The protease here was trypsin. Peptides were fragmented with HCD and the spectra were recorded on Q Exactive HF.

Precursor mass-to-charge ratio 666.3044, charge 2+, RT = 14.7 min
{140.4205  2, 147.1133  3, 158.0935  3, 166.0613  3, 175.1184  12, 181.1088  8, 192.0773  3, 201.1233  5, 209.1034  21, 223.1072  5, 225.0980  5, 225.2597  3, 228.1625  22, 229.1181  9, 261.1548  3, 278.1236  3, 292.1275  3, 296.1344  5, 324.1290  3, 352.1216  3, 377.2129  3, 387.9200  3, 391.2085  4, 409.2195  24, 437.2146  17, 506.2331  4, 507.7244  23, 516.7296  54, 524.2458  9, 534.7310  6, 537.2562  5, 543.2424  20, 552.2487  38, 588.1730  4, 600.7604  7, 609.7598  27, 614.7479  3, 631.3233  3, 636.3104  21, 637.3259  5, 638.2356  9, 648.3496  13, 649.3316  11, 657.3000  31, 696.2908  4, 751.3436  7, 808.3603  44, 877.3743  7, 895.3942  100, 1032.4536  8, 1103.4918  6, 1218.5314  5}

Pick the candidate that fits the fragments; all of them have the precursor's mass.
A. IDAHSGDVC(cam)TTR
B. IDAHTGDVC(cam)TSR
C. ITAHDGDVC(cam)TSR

A fits best.

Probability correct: 0.99
Fragment ions: {"y8": 895.3942, "y9++": 516.7296, "y7": 808.3603, "y10++": 552.2487, "prec-H2O++": 657.3000, "y11++": 609.7598, "a4": 409.2195, "y9-H2O++": 507.7244, "y5": 636.3104, "AH internal": 209.1034, "y10-H2O++": 543.2424, "b4": 437.2146, "y1": 175.1184, "b5": 524.2458, "b2": 229.1181, "y9": 1032.4536, "AH-CO internal": 181.1088, "y6": 751.3436, "y11-H2O++": 600.7604, "y8-H2O": 877.3743, "y10": 1103.4918, "AHS internal": 296.1344, "a2": 201.1233, "HS internal": 225.0980, "b7": 696.2908, "b5-H2O": 506.2331, "DAH internal": 324.1290, "y3": 377.2129, "AHS-H2O internal": 278.1236, "y1-NH3": 158.0935}